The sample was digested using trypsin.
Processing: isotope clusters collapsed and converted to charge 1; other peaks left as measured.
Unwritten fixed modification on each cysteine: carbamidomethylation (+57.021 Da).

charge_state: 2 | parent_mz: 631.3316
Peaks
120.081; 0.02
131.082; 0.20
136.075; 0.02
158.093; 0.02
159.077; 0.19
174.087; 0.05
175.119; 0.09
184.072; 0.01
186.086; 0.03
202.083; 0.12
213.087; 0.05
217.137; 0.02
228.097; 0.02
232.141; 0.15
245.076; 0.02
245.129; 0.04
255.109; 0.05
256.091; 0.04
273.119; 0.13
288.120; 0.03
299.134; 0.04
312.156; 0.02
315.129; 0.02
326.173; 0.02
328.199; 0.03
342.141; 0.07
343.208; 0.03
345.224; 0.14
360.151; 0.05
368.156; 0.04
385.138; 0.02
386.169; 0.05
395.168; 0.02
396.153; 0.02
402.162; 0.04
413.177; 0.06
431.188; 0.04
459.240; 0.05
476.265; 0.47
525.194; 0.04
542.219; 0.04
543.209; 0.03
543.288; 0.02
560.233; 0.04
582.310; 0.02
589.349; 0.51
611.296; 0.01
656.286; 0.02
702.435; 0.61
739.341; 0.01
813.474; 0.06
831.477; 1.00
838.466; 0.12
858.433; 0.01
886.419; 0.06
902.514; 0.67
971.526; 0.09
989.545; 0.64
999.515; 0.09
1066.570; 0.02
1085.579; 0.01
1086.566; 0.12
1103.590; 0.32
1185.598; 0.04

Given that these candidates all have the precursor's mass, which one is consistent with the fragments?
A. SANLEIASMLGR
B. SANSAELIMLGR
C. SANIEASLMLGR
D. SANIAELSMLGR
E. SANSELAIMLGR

B
b and y ions matched to peaks: 8 for A, 15 for B, 9 for C, 8 for D and 11 for E.

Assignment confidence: confident
Fragment annotation:
131.082: a2
158.093: y1-NH3
159.077: b2
174.087: NS-CO internal
175.119: y1
184.072: NS-H2O internal
186.086: AN internal
202.083: NS internal
232.141: y2
255.109: b3-H2O
256.091: b3-NH3
273.119: b3
288.120: SAE internal
328.199: y3-NH3
342.141: b4-H2O
343.208: y6-NH3++
345.224: y3
360.151: b4
402.162: NSAE internal
413.177: b5-H2O
431.188: b5
459.240: y4-NH3
476.265: y4
542.219: b6-H2O
543.209: b6-NH3
543.288: y10-H2O++
560.233: b6
589.349: y5
656.286: b7-NH3
702.435: y6
813.474: y7-H2O
831.477: y7
902.514: y8
989.545: y9
1085.579: y10-H2O
1086.566: y10-NH3
1103.590: y10